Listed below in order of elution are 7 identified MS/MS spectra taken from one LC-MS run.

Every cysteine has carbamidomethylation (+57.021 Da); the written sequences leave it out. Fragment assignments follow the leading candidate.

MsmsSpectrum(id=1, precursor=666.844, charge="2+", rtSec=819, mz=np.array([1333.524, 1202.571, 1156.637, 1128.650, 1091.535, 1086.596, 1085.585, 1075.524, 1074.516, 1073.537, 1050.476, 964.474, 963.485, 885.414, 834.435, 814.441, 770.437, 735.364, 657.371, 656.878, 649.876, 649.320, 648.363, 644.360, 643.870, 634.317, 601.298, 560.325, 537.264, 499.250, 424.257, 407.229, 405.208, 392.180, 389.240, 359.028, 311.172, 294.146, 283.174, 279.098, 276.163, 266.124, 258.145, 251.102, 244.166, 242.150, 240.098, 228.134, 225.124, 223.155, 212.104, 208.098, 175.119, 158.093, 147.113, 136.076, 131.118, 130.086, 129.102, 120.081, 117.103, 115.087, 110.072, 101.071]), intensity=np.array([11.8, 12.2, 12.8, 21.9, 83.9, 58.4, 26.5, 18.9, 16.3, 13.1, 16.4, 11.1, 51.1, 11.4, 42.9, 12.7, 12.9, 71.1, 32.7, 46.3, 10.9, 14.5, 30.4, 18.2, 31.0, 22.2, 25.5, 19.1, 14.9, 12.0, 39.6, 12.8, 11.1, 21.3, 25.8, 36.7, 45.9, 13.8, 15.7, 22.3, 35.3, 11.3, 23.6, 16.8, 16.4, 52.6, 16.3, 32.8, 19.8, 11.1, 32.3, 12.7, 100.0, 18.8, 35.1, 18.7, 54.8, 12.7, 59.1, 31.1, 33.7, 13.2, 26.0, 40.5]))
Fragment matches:
175.119 → y1+
276.163 → y2+
405.208 → y3+
634.317 → y5+
735.364 → y6+
834.435 → y7+
963.485 → y8+
1091.535 → y9+
242.150 → b2+
499.250 → b4+
158.093 → y1-NH3+
1073.537 → y9-H2O+
1074.516 → y9-NH3+
537.264 → y9-H2O++
1202.571 → y10-NH3+
601.298 → y10-H2O++
225.124 → b2-NH3+
101.071 → imm Q
1075.524 → y9-NH3+ iso1
First choice: LQQEVTTQETR
Confidence in the match: 99%
Other contenders: nothing close
Cleavages seen: 8 of 10
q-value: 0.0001
Neutral mass: 1331.673 Da

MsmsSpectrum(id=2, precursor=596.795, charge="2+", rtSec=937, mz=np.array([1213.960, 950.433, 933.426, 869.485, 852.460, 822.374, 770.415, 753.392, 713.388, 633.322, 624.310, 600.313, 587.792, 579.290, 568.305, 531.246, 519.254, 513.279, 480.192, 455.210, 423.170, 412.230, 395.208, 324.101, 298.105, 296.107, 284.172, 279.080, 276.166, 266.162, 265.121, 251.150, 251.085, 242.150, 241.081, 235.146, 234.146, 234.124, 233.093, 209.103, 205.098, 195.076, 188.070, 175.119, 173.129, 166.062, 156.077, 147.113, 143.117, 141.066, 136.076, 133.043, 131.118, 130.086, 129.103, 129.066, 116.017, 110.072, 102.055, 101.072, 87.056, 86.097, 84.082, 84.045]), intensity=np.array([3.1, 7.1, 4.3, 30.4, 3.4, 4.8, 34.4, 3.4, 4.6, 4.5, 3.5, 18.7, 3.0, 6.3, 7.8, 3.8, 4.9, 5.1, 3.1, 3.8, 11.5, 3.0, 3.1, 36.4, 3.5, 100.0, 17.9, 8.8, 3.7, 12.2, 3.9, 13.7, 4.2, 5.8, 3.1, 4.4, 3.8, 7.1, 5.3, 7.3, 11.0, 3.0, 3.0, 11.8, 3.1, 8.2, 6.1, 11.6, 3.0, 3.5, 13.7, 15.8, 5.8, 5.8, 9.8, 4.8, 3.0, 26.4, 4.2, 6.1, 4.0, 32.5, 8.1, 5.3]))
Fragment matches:
147.113 → y1+
284.172 → y2+
412.230 → y3+
513.279 → y4+
600.313 → y5+
713.388 → y6+
770.415 → y7+
869.485 → y8+
324.101 → b2+
423.170 → b3+
480.192 → b4+
129.103 → y1-H2O+
130.086 → y1-NH3+
266.162 → y2-H2O+
395.208 → y3-NH3+
753.392 → y7-NH3+
852.460 → y8-NH3+
133.043 → a1+
296.107 → a2+
587.792 → p-H2O++
84.045 → imm Q-NH3
84.082 → imm K-NH3
86.097 → imm L/I
101.072 → imm Q
110.072 → imm H
136.076 → imm Y
First choice: CYVGISTQHK
Confidence in the match: 99%
Other contenders: nothing close
Cleavages seen: 8 of 9
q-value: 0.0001
Neutral mass: 1191.575 Da

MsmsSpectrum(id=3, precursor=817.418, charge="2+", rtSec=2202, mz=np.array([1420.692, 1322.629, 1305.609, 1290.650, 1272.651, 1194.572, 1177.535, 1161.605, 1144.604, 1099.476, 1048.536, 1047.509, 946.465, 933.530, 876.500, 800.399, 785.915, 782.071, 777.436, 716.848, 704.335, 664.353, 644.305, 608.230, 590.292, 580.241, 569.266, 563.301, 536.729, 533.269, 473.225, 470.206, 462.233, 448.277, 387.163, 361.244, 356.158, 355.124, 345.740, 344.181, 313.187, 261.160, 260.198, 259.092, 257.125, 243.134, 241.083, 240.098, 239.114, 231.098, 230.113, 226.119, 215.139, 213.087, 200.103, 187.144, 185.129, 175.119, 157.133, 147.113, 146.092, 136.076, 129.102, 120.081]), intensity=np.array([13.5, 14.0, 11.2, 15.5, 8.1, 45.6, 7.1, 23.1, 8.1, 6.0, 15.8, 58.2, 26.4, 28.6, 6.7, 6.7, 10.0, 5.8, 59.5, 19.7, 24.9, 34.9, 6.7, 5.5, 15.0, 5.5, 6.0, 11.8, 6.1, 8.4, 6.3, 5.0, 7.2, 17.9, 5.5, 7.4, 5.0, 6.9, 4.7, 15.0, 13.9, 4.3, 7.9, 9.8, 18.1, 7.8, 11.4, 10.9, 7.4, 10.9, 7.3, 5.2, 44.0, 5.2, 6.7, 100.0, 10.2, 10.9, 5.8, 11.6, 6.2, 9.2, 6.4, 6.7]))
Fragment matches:
147.113 → y1+
260.198 → y2+
361.244 → y3+
448.277 → y4+
563.301 → y5+
664.353 → y6+
777.436 → y7+
876.500 → y8+
933.530 → y9+
1161.605 → y11+
1290.650 → y12+
215.139 → b2+
344.181 → b3+
473.225 → b4+
129.102 → y1-H2O+
1272.651 → y12-H2O+
187.144 → a2+
231.098 → EE-CO internal
241.083 → EE-H2O internal
243.134 → LE internal
259.092 → EE internal
First choice: TLEENNGVLTDSTLK
Confidence in the match: 99%
Other contenders: nothing close
Cleavages seen: 12 of 14
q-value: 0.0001
Neutral mass: 1632.821 Da

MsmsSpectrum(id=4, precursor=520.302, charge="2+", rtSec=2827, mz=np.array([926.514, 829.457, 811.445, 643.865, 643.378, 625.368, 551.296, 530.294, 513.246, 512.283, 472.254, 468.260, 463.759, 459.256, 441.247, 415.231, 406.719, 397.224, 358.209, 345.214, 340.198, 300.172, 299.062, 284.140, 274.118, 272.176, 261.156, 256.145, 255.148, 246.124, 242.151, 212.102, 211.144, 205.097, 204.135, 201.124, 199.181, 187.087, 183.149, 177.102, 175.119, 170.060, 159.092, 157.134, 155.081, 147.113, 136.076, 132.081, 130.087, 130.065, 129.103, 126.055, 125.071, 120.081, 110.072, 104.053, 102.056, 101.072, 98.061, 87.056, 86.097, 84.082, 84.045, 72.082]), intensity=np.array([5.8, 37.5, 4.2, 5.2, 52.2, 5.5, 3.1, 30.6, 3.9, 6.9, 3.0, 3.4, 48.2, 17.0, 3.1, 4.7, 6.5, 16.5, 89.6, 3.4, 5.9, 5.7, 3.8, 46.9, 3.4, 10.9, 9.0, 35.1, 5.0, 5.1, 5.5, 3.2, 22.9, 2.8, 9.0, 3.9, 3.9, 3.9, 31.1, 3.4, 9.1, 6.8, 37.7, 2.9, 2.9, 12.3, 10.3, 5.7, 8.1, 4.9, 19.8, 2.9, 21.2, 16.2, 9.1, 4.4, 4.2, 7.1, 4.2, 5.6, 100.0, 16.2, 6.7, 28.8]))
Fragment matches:
147.113 → y1+
204.135 → y2+
261.156 → y3+
358.209 → y4+
459.256 → y5+
530.294 → y6+
643.378 → y7+
829.457 → y8+
415.231 → y8++
926.514 → y9+
463.759 → y9++
211.144 → b2+
397.224 → b3+
129.103 → y1-H2O+
130.087 → y1-NH3+
340.198 → y4-H2O+
441.247 → y5-H2O+
512.283 → y6-H2O+
625.368 → y7-H2O+
811.445 → y8-H2O+
406.719 → y8-NH3++
183.149 → a2+
155.081 → PG internal
212.102 → PGG internal
256.145 → PW-CO internal
272.176 → WL-CO internal
284.140 → PW internal
300.172 → WL internal
468.260 → PWLA internal
472.254 → WLAT internal
84.082 → imm K-NH3
86.097 → imm L/I
159.092 → imm W
First choice: LPWLATPGGK
Confidence in the match: 99%
Other contenders: nothing close
Cleavages seen: 9 of 9
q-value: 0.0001
Neutral mass: 1038.589 Da

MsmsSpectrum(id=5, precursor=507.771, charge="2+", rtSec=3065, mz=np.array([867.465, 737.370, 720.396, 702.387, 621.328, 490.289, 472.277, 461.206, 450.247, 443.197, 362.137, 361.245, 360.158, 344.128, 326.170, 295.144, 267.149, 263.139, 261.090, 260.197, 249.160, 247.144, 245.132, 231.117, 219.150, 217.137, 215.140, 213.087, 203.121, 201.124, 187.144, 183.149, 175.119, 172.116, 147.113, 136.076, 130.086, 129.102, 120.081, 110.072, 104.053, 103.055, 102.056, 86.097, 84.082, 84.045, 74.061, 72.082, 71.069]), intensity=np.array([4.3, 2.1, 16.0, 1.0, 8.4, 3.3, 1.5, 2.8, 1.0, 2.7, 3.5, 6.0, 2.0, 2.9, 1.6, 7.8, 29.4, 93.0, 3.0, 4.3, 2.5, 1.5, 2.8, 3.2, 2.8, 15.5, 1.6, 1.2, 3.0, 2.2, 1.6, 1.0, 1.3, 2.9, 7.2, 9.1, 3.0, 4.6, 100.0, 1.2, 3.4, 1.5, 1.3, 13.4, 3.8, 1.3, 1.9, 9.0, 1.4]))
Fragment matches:
147.113 → y1+
260.197 → y2+
361.245 → y3+
490.289 → y4+
621.328 → y5+
720.396 → y6+
867.465 → y7+
295.144 → b2+
129.102 → y1-H2O+
130.086 → y1-NH3+
472.277 → y4-H2O+
702.387 → y6-H2O+
267.149 → a2+
187.144 → TL-CO internal
203.121 → VM-CO internal
215.140 → TL internal
219.150 → FV-CO internal
231.117 → VM internal
247.144 → FV internal
261.090 → ME internal
344.128 → MET-H2O internal
360.158 → VME internal
362.137 → MET internal
461.206 → VMET internal
72.082 → imm V
74.061 → imm T
84.045 → imm E-H2O
84.082 → imm K-NH3
86.097 → imm L/I
102.056 → imm E
104.053 → imm M
120.081 → imm F
First choice: FFVMETLK
Confidence in the match: 99%
Other contenders: nothing close
Cleavages seen: 7 of 7
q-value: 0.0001
Neutral mass: 1013.527 Da

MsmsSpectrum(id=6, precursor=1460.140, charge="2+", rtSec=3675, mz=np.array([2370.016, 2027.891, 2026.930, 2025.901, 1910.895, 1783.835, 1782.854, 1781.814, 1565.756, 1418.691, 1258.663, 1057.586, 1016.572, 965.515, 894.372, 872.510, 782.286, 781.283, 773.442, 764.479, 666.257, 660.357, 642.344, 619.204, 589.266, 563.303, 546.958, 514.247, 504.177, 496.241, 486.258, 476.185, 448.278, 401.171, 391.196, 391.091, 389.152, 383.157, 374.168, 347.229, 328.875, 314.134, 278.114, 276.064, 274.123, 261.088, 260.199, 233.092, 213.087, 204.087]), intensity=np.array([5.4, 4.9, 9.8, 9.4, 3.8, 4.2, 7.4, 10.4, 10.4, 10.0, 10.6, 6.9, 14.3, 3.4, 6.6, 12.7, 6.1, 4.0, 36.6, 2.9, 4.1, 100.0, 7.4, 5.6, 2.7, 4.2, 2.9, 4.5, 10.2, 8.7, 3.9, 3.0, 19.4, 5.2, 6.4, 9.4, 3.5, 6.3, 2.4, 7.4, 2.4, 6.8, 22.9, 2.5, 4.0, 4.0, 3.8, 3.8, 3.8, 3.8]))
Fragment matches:
260.199 → y2+
347.229 → y3+
448.278 → y4+
563.303 → y5+
660.357 → y6+
773.442 → y7+
872.510 → y8+
1057.586 → y10+
1258.663 → y12+
1418.691 → y13+
1565.756 → y14+
1910.895 → y17+
2025.901 → y18+
278.114 → b2+
391.196 → b3+
666.257 → b5+
781.283 → b6+
894.372 → b7+
642.344 → y6-H2O+
261.088 → b2-NH3+
374.168 → b3-NH3+
213.087 → PD internal
274.123 → IC internal
276.064 → CD internal
314.134 → PDT internal
389.152 → ICD internal
391.091 → CDD internal
504.177 → ICDD internal
514.247 → PDTSI internal
First choice: YNICDDIDESEFCSNGQVLPDTSIK
Confidence in the match: 99%
Other contenders: nothing close
Cleavages seen: 17 of 24
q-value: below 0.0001
Neutral mass: 2918.265 Da

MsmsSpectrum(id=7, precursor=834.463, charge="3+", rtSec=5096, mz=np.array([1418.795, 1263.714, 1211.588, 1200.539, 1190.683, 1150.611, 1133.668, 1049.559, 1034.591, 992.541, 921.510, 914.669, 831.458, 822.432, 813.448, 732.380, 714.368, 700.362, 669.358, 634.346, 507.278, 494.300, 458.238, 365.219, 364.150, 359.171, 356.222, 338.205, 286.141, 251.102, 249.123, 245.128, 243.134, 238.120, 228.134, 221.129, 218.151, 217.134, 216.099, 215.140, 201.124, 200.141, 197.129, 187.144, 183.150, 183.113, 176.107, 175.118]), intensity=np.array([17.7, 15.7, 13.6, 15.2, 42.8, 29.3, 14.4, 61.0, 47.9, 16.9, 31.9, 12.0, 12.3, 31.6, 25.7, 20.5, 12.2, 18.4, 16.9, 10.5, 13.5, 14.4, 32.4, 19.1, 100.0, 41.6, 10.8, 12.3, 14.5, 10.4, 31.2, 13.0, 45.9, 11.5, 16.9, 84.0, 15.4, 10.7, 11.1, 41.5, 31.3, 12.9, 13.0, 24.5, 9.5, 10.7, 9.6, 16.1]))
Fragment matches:
218.151 → y2+
494.300 → y4+
822.432 → y7+
992.541 → y9+
1049.559 → y10+
1150.611 → y11+
1263.714 → y12+
243.134 → b2+
356.222 → b3+
714.368 → b6+
813.448 → b7+
200.141 → y2-H2O+
201.124 → y2-NH3+
338.205 → b3-H2O+
215.140 → a2+
216.099 → TGG internal
228.134 → GGI internal
359.171 → PFN internal
458.238 → PFNV internal
First choice: EILPFNVPGTVALTGGINVDYLAK
Confidence in the match: 90%
Other contenders: nothing close
Cleavages seen: 11 of 23
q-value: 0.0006
Neutral mass: 2500.367 Da

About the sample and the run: Digestion enzyme: trypsin. Tandem mass spectra were obtained by HCD.